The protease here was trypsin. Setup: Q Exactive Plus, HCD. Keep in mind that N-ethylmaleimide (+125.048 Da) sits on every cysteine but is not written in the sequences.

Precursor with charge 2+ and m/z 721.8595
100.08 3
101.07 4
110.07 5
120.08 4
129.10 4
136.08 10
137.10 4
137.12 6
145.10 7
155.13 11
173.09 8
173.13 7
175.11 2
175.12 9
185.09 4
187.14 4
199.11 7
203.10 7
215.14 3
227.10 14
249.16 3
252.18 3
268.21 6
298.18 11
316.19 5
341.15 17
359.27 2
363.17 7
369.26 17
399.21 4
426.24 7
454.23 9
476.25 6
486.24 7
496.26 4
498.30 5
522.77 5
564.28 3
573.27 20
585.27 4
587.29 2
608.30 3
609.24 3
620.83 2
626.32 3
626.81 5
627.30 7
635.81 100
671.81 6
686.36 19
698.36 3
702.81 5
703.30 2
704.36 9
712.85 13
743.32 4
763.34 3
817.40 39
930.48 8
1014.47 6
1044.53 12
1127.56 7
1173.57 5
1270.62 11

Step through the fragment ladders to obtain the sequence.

The 2+ precursor at m/z 721.8595 corresponds to a neutral mass of 1441.704 Da.

y ions read from the C-terminal end; the starting point is water plus a proton (19.018):
y1 175.12: +156.10 = R
y3 399.21: +224.09 = perhaps H + S (order unknown)
y4 486.24: +87.03 = S
y5 573.27: +87.03 = S
y6 686.36: +113.09 = L/I
y7 817.40: +131.04 = M
y8 930.48: +113.08 = L/I
y9 1044.53: +114.05 = N
y10 1173.57: +129.04 = E
y11 1270.62: +97.05 = P
What remains between the final y ion and the whole peptide (MH+)? 172.09 = perhaps A + T (order unknown)

The b ions, taken from the N-terminus, build up from a proton (1.007):
b2 173.09: +172.08 = perhaps A + T (order unknown)
b 626.32: +453.23 = residues left unassigned

These steps get as far as [172.08 Da]PENLMLSS[224.09 Da]R, leaving the gaps open. Read L as L or I.

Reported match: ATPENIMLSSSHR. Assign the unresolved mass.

172.08 Da is AT, whose residues add up to 172.085.
224.09 Da is SH, whose residues add up to 224.091.
Calculated mass 1441.698 Da; observed 1441.704 Da.

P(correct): 0.99
Identified fragments: immonium H 110.07 | a2 145.10 | b2 173.09 | y1 175.12 | int(TP) 199.11 | int(PE) 227.10 | int(PEN) 341.15 | y3 399.21 | int(PENI) 454.23 | y4 486.24 | y9++ 522.77 | y5 573.27 | int(PENIM) 585.27 | y10++ 587.29 | b6-H2O 608.30 | b6 626.32 | y11-H2O++ 626.81 | y11-NH3++ 627.30 | y11++ 635.81 | y6 686.36 | int(PENIML) 698.36 | p-H2O++ 712.85 | y7 817.40 | y8 930.48 | y9 1044.53 | y10 1173.57 | y11 1270.62